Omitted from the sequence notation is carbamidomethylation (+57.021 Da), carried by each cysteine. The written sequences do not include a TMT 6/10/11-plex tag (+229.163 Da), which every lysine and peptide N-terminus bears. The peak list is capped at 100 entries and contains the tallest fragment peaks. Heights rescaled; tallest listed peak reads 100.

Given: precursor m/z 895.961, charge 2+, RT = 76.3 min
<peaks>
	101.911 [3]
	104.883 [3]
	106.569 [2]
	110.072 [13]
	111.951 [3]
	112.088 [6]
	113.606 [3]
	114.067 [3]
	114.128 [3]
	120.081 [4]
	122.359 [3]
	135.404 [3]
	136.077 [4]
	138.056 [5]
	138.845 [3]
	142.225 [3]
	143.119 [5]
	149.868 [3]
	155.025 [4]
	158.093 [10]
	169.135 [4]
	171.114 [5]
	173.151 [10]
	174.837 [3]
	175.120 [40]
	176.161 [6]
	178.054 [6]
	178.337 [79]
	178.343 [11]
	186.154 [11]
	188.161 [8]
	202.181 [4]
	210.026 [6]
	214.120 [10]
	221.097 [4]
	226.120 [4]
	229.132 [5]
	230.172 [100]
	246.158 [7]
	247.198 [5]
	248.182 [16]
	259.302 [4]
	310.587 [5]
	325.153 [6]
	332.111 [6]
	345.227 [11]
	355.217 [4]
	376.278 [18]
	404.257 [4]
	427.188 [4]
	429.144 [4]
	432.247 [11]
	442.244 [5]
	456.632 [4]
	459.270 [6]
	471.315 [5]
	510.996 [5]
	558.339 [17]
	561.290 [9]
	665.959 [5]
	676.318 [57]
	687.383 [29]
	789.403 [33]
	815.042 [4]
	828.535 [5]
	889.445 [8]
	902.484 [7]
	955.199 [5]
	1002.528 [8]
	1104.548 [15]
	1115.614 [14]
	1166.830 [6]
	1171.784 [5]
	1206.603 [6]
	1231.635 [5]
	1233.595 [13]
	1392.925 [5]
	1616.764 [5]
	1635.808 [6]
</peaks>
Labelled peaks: 230.172 -> whole tag; 676.318 -> b3; 175.120 -> y1; 789.403 -> b4; 687.383 -> y6; 558.339 -> y5; 1104.548 -> b7; 1115.614 -> y10; 1233.595 -> b8; 345.227 -> y3; 432.247 -> b1; 158.093 -> y1-NH3; 561.290 -> b2; 889.445 -> y8; 1002.528 -> y9; 246.158 -> y2; 902.484 -> b5; 459.270 -> y4; 332.111 -> int. SDE; 112.088 -> imm R-NH3; 229.132 -> y2-NH3; 442.244 -> y4-NH3; 404.257 -> a1
Rank 1: W(ox)EDILSDEVNVAR
Match confidence: 0.90
Modified residues: oxidation on W1
Formula: C75[13C]4H124N19[15N]O27
Calculated mass: 1789.9049 Da
Explained intensity: 53%
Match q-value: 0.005
Protein: Cartilage acidic protein 1 (CRTAC1, Q9NQ79)
Residues the ladder does not order: S6-D7

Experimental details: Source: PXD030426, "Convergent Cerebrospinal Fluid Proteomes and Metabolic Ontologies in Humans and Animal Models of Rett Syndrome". The study's record names Homo sapiens and Rattus norvegicus. Protease used: trypsin. Mass spectrometer Orbitrap Fusion Lumos, fragmentation HCD.